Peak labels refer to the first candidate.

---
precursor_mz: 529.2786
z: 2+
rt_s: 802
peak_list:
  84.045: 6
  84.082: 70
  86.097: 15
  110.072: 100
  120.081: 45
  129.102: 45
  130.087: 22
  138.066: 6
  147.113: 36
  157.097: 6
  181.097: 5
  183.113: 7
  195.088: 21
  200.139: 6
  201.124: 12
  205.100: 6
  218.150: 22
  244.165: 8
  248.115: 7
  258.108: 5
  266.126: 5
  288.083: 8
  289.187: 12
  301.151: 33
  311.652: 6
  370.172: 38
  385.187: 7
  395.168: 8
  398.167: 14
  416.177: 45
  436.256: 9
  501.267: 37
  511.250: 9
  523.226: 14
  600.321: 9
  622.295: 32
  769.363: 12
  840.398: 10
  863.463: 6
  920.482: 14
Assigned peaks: y1 at 147.113 | y2 at 218.150 | y3 at 289.187 | y4 at 436.256 | y8 at 863.463 | y9 at 920.482 | b2 at 195.088 | b3 at 266.126 | b4 at 395.168 | b5 at 523.226 | b6 at 622.295 | b6++ at 311.652 | b7 at 769.363 | b7++ at 385.187 | b8 at 840.398 | y1-H2O at 129.102 | y1-NH3 at 130.087 | y2-H2O at 200.139 | y2-NH3 at 201.124 | b3-H2O at 248.115 | int. EQ at 258.108 | immonium E-H2O at 84.045 | immonium K-NH3 at 84.082 | immonium H at 110.072 | immonium F at 120.081
Putative IDs:
1. HGAEQVFAAK (0.99)
PTMs: none | Formula: C47H72N14O14 | Error: +7.0 ppm | Neutral mass: 1056.543 Da

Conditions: The digestion used trypsin. The experiment used HCD for fragmentation.